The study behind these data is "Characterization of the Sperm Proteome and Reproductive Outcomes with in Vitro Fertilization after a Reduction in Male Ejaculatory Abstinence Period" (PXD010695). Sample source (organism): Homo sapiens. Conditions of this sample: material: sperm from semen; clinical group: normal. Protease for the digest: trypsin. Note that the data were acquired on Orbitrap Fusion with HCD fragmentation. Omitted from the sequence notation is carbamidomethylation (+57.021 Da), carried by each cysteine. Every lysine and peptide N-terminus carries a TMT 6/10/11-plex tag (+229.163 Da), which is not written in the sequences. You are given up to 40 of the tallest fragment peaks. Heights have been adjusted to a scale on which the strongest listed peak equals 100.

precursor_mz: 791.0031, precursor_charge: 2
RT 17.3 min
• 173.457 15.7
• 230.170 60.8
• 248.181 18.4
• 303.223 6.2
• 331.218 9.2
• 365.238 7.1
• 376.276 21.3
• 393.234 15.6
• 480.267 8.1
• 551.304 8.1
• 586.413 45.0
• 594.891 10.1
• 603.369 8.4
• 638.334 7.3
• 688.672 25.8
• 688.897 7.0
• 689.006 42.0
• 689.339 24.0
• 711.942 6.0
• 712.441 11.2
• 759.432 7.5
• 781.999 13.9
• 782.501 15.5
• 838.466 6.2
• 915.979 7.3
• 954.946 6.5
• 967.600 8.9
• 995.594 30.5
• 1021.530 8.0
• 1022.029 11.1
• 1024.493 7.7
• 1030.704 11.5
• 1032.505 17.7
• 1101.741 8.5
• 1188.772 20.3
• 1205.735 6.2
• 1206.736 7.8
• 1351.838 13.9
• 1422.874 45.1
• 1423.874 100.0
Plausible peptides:
1. YSASKPLK (secure, 99%)
PTMs: only the fixed ones
Molecular formula: C65[13C]12H128N13[15N]3O18
Calculated mass: 1579.9906 Da
Precursor error: +0.7 ppm
Matched intensity: 44%
Protein's organism: Homo sapiens
Observed mass: 1579.992 Da
Order not fixed by the main ion series: P6-L7
What each peak is: 230.170 tag ion, 365.238 a1, 376.276 y1, 393.234 b1, 480.267 b2, 551.304 b3, 586.413 y3, 594.891 y7²⁺, 603.369 b7²⁺, 638.334 b4, 781.999 prec-H2O²⁺, 782.501 prec-H2O²⁺+i, 967.600 a5, 995.594 b5, 1030.704 y5, 1101.741 y6, 1188.772 y7, 1205.735 b7, 1206.736 b7+i